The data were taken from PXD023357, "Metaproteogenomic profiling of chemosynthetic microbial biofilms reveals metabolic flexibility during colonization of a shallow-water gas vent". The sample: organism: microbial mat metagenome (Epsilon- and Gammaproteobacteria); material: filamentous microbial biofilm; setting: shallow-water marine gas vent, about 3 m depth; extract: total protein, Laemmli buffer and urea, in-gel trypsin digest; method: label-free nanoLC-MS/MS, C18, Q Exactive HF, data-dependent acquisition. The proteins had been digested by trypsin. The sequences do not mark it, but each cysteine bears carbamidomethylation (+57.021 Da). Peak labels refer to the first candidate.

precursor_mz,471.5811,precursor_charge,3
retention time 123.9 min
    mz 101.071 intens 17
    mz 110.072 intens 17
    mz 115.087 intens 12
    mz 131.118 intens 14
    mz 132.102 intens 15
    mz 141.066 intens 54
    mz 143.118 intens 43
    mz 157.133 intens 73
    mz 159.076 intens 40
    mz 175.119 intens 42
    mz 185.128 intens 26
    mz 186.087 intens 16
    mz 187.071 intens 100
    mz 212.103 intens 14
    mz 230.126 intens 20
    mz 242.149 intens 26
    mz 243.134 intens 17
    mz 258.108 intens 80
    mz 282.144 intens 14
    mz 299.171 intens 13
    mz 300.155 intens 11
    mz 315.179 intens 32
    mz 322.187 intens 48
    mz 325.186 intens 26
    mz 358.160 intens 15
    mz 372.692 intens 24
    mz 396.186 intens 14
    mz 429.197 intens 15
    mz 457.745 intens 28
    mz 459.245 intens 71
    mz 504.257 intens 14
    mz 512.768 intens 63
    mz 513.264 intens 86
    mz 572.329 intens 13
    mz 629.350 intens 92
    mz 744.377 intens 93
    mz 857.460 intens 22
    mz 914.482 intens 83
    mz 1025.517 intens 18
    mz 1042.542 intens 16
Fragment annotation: y1 +R (175.119) | y2 +F (322.187) | y3 +H (459.245) | y3^2 (230.126) | y4 +L (572.329) | y5 +G (629.350) | y5^2 (315.179) | y6 +D (744.377) | y6^2 (372.692) | y7 +L (857.460) | y8 +G (914.482) | y8^2 (457.745) | y9 +Q (1042.542) | b2 +AD (187.071) | b3 +A (258.108) | y9-NH3 (1025.517) | y9-H2O^2 (512.768) | y9-NH3^2 (513.264) | a2 (159.076) | internal-AL-CO (157.133) | internal-AL (185.128) | internal-QG (186.087) | internal-LQ (242.149) | internal-LQG (299.171) | internal-DAL (300.155) | immonium Q (101.071) | immonium H (110.072)
Peptide call: ADALQGLDGLHFR
Reliability: 99%
PTMs: none | Monoisotopic mass: 1411.7208 Da | Precursor mass error: +0.5 ppm | Bond coverage: 11 of 12